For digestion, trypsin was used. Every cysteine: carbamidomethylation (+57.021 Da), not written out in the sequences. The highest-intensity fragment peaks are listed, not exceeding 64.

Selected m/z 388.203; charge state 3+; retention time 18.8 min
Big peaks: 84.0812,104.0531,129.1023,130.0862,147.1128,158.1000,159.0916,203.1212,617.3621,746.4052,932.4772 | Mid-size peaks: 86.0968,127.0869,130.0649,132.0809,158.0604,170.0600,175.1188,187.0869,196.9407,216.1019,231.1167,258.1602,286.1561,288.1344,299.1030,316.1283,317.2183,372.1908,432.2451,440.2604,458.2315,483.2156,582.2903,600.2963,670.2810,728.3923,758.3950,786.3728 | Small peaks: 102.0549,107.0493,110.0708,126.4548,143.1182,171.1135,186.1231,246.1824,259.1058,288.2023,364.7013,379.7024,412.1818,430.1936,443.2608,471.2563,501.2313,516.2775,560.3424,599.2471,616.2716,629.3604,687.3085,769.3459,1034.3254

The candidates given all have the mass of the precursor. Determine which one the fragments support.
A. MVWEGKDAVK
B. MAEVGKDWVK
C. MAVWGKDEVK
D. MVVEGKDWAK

Option A: MVWEGKDAVK. Matches among the b and y ions: 10 for A, 3 for B, 3 for C and 4 for D.

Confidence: 0.99
Fragment matches: 84.0812 (immonium K-NH3), 102.0549 (immonium E), 104.0531 (immonium M), 129.1023 (y1-H2O+), 130.0862 (y1-NH3+), 143.1182 (internal AV-CO), 147.1128 (y1+), 159.0916 (immonium W), 171.1135 (internal AV), 186.1231 (internal GK), 203.1212 (a2+), 231.1167 (b2+), 246.1824 (y2+), 258.1602 (internal VW-CO), 286.1561 (internal VW), 288.1344 (internal WE-CO), 316.1283 (internal WE), 317.2183 (y3+), 364.7013 (y7-H2O++), 372.1908 (internal GKDA), 430.1936 (internal EGKD), 432.2451 (y4+), 458.2315 (y8-NH3++), 516.2775 (y9++), 560.3424 (y5+), 617.3621 (y6+), 728.3923 (y7-H2O+), 746.4052 (y7+), 932.4772 (y8+)